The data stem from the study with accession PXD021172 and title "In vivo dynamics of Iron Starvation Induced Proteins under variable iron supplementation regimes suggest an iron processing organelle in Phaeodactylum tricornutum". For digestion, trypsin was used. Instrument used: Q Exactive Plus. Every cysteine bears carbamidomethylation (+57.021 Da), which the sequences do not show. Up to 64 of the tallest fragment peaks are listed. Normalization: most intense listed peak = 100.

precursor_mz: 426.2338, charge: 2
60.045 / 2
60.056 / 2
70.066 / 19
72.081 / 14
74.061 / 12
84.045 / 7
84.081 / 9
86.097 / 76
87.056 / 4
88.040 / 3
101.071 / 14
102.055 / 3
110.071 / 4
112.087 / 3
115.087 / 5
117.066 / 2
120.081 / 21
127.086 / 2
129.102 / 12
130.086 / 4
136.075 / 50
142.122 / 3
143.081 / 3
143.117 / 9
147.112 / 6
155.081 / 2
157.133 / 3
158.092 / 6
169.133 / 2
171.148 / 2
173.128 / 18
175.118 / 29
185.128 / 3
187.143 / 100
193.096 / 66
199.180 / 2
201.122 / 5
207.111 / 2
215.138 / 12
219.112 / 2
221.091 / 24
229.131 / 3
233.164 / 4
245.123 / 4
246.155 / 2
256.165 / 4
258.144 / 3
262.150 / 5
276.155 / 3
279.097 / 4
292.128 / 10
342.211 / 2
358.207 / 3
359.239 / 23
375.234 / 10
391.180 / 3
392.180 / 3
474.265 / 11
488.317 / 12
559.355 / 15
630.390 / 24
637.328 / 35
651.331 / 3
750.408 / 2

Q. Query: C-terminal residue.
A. R, that is, arginine.

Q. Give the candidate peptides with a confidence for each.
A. TLYDLAR [0.99]

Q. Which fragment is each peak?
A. y(1) 175.12; y(2) 246.16; y(3) 359.24; y(4) 474.27; y(5) 637.33; y(6) 750.41; b(2) 215.14; y(1)-NH3 158.09; y(2)-NH3 229.13; y(3)-NH3 342.21; a(1) 74.06; a(2) 187.14; internal LA-CO 157.13; internal LA 185.13; internal YD 279.10; internal LYD 392.18; Imm-L/I 86.10; Imm-D 88.04; Imm-R-NH3 112.09; Imm-Y 136.08

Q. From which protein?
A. Uncharacterized protein (PTTT1_LOCUS9829, A0A8J9S1Z0), residues 307 to 313.

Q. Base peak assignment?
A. The annotation at m/z 187.143 is a(2), which stands for the first 2 residues (TL), charge 1+, minus CO.